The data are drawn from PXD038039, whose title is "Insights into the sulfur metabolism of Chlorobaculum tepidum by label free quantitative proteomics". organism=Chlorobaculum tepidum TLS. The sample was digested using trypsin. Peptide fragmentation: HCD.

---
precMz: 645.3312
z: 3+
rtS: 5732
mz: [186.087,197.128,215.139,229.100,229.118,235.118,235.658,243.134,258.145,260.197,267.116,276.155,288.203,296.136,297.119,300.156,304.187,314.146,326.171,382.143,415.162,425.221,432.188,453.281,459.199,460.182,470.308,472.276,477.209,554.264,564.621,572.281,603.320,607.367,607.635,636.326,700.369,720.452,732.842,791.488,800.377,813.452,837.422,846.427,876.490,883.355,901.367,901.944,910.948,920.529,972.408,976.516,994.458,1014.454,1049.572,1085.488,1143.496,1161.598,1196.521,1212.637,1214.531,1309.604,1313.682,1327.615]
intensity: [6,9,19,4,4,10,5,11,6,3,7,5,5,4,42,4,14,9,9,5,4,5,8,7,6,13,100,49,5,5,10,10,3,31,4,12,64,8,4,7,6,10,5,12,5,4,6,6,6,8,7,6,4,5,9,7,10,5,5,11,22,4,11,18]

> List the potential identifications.
IESGPHTYEEALHPVVR (99%)

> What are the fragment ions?
470.308: y4, 607.367: y5, 1214.531: b11, 215.139: a2, 1327.615: b12, 304.187: y5²⁺, 846.427: y15²⁺, 243.134: b2, 1212.637: y10, 1313.682: y11, 564.621: y15³⁺, 235.118: int PH, 1143.496: b10, 1049.572: y9, 197.128: int PV, 920.529: y8, 720.452: y6, 791.488: y7, 453.281: y4-NH3, 901.944: y16-H2O²⁺, 910.948: y16²⁺, 1014.454: b9, 235.658: y4²⁺, 1196.521: b11-H2O, 837.422: y15-H2O²⁺, 732.842: b13²⁺, 1309.604: b12-H2O, 607.635: y16³⁺